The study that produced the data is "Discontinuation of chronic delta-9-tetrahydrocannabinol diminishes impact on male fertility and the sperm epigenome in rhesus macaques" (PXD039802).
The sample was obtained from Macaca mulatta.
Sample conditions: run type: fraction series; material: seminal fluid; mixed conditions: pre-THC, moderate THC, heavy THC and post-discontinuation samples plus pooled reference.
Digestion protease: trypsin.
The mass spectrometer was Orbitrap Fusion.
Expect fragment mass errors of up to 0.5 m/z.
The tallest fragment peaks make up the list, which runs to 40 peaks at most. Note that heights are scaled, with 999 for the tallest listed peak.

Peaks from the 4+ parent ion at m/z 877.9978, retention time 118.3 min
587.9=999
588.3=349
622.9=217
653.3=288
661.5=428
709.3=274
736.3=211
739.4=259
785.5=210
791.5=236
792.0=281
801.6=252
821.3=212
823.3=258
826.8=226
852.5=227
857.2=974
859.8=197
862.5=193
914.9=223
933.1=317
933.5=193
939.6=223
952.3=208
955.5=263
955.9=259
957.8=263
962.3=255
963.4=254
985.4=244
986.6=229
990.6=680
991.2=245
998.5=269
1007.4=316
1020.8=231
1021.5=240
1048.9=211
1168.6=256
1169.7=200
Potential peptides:
- (+304.21)-STC(+57.02)PPC(+57.02)PAELLGGPSVFLFPPK(+304.21)PK(+304.21), 90%
Mods: a TMTpro tag on the N-terminus, carbamidomethylation on C3, carbamidomethylation on C6, a TMTpro tag on K22 and a TMTpro tag on K24 | Chemical formula: C144[13C]21H261N31[15N]6O41S2 | Theoretical neutral mass: 3507.9444 Da | Share of listed intensity explained: 25% | Backbone bonds with an ion: 7 of 23 | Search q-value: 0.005 | Observed mass: 3507.962 Da | Order taken from the database: S1-C3, P4-C6, P7-G13, P14-S15, F17-L18, P20-K24
Matched peaks: 587.9 y5++, 653.3 b3+, 661.5 y6++, 785.5 b12-H2O++, 791.5 y8++, 914.9 b15++, 933.1 y11++, 1007.4 b6+